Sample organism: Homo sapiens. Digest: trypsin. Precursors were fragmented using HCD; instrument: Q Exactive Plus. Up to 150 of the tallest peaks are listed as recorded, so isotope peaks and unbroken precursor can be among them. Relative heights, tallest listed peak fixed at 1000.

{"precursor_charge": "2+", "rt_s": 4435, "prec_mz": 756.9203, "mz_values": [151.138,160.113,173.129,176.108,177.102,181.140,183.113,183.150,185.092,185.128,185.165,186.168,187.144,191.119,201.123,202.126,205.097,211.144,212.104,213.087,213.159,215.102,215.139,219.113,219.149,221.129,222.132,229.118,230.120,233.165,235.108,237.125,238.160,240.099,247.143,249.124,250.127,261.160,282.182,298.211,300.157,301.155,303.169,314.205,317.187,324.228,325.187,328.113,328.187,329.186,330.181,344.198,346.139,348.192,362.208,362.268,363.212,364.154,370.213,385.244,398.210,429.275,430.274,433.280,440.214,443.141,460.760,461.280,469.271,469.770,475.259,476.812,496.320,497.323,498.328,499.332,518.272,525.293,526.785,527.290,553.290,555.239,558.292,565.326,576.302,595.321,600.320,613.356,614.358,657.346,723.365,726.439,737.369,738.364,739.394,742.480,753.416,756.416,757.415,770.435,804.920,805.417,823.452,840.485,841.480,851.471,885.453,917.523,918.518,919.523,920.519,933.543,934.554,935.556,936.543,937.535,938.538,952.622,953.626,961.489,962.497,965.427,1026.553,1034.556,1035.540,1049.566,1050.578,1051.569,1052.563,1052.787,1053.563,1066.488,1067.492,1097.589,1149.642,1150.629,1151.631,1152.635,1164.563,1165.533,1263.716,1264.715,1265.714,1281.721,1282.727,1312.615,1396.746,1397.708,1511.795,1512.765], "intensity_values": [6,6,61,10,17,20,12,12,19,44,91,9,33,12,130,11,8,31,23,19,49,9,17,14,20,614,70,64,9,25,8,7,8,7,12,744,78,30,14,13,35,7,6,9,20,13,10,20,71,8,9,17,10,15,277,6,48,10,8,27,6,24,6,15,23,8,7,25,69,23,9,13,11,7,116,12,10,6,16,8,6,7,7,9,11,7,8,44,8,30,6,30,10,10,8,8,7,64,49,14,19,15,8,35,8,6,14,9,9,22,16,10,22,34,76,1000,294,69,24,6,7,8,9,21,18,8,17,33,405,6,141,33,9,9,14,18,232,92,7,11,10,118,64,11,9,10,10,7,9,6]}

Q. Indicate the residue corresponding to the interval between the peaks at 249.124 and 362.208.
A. Observed difference: 113.084. Matching residue: leucine or isoleucine (L/I). Residue mass: 113.084.

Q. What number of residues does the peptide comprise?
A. Its length is 13 residues.

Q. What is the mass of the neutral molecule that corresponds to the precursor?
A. It comes to 1511.826 Da, via (m/z − 1.00728) × 2.

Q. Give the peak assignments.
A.
  185.128 y1+
  298.211 y2+
  385.244 y3+
  498.328 y4+
  613.356 y5+
  726.439 y6+
  840.485 y7+
  937.535 y8+
  469.271 y8++
  1052.563 y9+
  526.785 y9++
  1151.631 y10+
  1264.715 y11+
  249.124 b2+
  362.208 b3+
  461.280 b4+
  576.302 b5+
  823.452 y7-NH3+
  919.523 y8-H2O+
  460.760 y8-NH3++
  1034.556 y9-H2O+
  1035.540 y9-NH3+
  518.272 y9-NH3++
  344.198 b3-H2O+
  558.292 b5-H2O+
  221.129 a2+
  433.280 a4+
  173.129 LS-CO internal
  183.113 LS-H2O internal
  185.092 DP-CO internal
  185.165 LV-CO internal
  201.123 LS internal
  212.104 PN internal
  213.087 DP internal
  213.159 LV internal
  215.102 VD internal
  229.118 LD internal
  233.165 FL-CO internal
  261.160 FL internal
  314.205 LSI internal
  325.187 PNL internal
  328.187 LVD internal
  440.214 DPNL internal
  475.259 FLVD internal
  186.168 LV-CO internal 13C
  202.126 LS internal 13C
  222.132 a2+ 13C
  230.120 LD internal 13C
  250.127 b2+ 13C
  363.212 b3+ 13C
  469.770 y8++ 13C
  499.332 y4+ 13C
  527.290 y9++ 13C
  614.358 y5+ 13C
  920.519 y8-H2O+ 13C
  938.538 y8+ 13C
  1053.563 y9+ 13C
  1152.635 y10+ 13C
  1265.714 y11+ 13C

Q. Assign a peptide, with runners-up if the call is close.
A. TFLVDPNLDLSIR(+10) (99%)

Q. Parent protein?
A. Gamma-tubulin complex component 2 (TUBGCP2, Q9BSJ2), residues 245 to 257.

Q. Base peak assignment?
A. What appears at m/z 937.535 is y8+, namely the last 8 residues (PNLDLSIR), charge 1+.